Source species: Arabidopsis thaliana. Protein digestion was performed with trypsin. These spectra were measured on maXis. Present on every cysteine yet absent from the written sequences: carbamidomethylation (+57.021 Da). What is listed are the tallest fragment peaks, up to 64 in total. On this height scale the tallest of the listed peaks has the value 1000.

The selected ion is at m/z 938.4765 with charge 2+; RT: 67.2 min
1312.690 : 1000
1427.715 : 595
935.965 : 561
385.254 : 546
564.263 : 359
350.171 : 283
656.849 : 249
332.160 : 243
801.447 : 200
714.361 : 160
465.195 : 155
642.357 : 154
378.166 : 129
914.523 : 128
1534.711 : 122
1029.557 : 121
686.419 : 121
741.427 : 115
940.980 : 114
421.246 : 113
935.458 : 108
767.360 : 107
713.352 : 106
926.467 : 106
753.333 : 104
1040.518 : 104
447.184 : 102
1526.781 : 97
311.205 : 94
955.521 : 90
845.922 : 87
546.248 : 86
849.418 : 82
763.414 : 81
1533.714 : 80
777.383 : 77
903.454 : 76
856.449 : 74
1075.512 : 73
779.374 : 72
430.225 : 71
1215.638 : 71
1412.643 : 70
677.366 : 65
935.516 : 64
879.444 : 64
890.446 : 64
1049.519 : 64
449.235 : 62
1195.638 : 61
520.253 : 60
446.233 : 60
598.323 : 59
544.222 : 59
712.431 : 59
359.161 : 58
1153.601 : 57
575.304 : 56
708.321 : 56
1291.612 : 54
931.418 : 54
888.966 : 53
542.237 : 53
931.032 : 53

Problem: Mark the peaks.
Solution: {"385.254": "y3+ +PLR", "686.419": "y6+ +TSI", "801.447": "y7+ +D", "914.523": "y8+ +L", "1029.557": "y9+ +D", "1215.638": "y10+ +W", "1312.690": "y11+ +P", "656.849": "y11++", "1427.715": "y12+ +D", "714.361": "y12++", "1526.781": "y13+ +V", "350.171": "b3+ +VSY", "449.235": "b4+ +V", "564.263": "b5+ +D", "1075.512": "b9+", "332.160": "b3-H2O+", "421.246": "a4+", "378.166": "internal YVD", "465.195": "internal SYVD"}

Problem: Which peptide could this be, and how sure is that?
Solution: VSYVDPWDLDTSIPLR
Certainty: confident

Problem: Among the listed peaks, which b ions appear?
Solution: b3, b4, b5 and b9.

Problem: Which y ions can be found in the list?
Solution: y3, y6, y7, y8, y9, y10, y11, y12 and y13.